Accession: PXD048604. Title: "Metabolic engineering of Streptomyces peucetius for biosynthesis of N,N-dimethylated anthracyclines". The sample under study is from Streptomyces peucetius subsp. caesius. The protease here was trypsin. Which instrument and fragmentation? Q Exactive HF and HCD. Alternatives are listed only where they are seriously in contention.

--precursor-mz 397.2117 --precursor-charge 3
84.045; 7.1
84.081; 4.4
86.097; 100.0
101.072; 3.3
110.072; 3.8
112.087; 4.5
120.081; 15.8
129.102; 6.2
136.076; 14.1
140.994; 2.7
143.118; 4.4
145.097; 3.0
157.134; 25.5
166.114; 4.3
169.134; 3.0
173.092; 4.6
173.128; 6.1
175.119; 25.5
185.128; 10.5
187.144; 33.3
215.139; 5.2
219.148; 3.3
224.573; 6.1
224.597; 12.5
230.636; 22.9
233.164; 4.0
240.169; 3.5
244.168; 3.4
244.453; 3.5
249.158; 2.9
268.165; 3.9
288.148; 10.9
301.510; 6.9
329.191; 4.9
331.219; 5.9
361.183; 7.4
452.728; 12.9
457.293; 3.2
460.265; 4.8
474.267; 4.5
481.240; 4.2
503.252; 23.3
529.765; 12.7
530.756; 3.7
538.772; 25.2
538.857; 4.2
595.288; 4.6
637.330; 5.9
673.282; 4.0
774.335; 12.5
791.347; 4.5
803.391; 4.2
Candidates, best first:
1) LATLTDDERR (99%)
Elemental formula: C48H84N16O19
Calculated monoisotopic mass: 1188.6099 Da
Share of listed intensity explained: 68%
Bonds covered: 7 of 9
Measured neutral mass: 1188.613 Da
Order taken from the database: L4-D6
Peak labels: 84.05 [imm E-H2O]; 86.10 [imm L/I]; 112.09 [imm R-NH3]; 145.10 [int. AT-CO]; 157.13 [a2]; 166.11 [y2^2]; 173.09 [int. AT]; 175.12 [y1]; 185.13 [b2]; 187.14 [int. TL-CO]; 215.14 [int. TL]; 230.64 [y3^2]; 268.17 [b3-H2O]; 288.15 [y4^2]; 331.22 [y2]; 452.73 [y7^2]; 460.27 [y3]; 503.25 [y8^2]; 529.77 [y9-H2O^2]; 538.77 [y9^2]; 774.34 [y6-NH3]